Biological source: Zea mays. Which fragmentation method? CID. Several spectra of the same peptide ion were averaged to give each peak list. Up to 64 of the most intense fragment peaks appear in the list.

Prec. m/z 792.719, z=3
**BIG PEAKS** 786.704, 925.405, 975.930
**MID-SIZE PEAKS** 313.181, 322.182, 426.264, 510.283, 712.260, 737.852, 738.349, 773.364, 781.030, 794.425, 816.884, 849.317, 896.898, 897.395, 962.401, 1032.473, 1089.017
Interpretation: QALLTGC(+57.02)SAGGLATLLHC(+57.02)DDFR (confidence 0.99)
PTMs: carbamidomethylation on C7 and carbamidomethylation on C18
Molecular formula: C100H162N30O33S2
Fragment assignments:
* 313.181 = b3
* 322.182 = y2
* 426.264 = b4
* 510.283 = b5-NH3
* 712.260 = y5
* 737.852 = y13^2+
* 738.349 = y13^2+ isotope
* 773.364 = y14^2+
* 786.704 = precursor-H2O^3+
* 816.884 = y15^2+
* 849.317 = y6
* 896.898 = y16^2+
* 897.395 = y16^2+ isotope
* 925.405 = y17^2+
* 962.401 = y7
* 975.930 = y18^2+
* 1032.473 = y19^2+
* 1089.017 = y20^2+